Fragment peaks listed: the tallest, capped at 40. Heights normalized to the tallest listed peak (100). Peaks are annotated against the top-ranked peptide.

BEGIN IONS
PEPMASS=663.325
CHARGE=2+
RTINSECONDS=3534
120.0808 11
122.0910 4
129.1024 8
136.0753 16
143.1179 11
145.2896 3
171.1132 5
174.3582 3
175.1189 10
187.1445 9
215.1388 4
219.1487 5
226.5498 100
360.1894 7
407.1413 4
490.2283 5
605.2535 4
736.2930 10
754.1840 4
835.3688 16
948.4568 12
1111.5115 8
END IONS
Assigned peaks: 175.1189 y_1 +R; 490.2283 y_4 +EAD; 605.2535 y_5 +D; 736.2930 y_6 +M; 835.3688 y_7 +V; 948.4568 y_8 +L; 1111.5115 y_9 +Y; 215.1388 b_2 +IT; 360.1894 b_3-H2O; 187.1445 a_2; 136.0753 Y immonium
Assignment: ITYLVMDEADR (99%)
Molecular formula: C57H92N14O20S
Measured neutral mass: 1324.635 Da
Residues whose order the peaks leave open: I1-T2, E8-D10

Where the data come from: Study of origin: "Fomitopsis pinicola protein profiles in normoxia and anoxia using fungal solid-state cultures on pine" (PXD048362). The analysed material came from Fomitopsis pinicola. Digestion protease: trypsin. MS/MS acquired on Orbitrap Exploris 480.